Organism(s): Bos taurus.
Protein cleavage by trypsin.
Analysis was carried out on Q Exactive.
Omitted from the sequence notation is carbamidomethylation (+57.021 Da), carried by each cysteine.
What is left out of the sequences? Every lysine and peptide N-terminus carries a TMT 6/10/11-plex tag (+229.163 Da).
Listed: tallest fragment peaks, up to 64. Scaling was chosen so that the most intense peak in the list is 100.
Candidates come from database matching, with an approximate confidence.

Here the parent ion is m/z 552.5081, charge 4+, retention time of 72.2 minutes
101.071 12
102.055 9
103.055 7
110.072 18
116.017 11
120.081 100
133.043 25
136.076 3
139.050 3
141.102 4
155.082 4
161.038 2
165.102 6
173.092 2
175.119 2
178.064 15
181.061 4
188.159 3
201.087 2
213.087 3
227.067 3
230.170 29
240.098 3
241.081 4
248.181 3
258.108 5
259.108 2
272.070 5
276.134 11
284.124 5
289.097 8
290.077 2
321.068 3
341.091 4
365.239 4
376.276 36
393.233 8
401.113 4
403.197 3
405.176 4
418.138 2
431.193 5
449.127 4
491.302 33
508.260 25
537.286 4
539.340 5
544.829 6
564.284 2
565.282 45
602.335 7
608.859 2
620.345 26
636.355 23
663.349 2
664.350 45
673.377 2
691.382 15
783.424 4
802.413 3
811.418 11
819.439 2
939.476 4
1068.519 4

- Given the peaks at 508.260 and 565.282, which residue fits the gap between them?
  The match is glycine (G): gap 57.022, residue mass 57.021.

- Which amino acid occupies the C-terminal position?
  Lysine (K)

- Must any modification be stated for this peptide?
  Yes (deamidation on N2).

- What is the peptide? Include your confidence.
  YN[+0.9840]GVFQECCQAEDK
Reliability: 99%

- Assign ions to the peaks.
  m/z 101.071: imm(Q)
m/z 102.055: imm(E)
m/z 120.081: imm(F)
m/z 133.043: imm(C(cam))
m/z 136.076: imm(Y)
m/z 173.092: int AE-CO
m/z 201.087: int AE
m/z 230.170: whole tag
m/z 240.098: int QE-H2O
m/z 258.108: int QE
m/z 276.134: int FQ
m/z 289.097: int CQ
m/z 321.068: int CC
m/z 365.239: a1
m/z 376.276: y1
m/z 393.233: b1
m/z 405.176: int FQE
m/z 418.138: int QEC
m/z 449.127: int CCQ
m/z 491.302: y2
m/z 508.260: b2
m/z 537.286: a3
m/z 565.282: b3
m/z 602.335: y3-H2O
m/z 620.345: y3
m/z 636.355: a4
m/z 664.350: b4
m/z 673.377: y4-H2O
m/z 691.382: y4
m/z 783.424: a5
m/z 802.413: y5-NH3
m/z 811.418: b5
m/z 819.439: y5
m/z 939.476: b6
m/z 1068.519: b7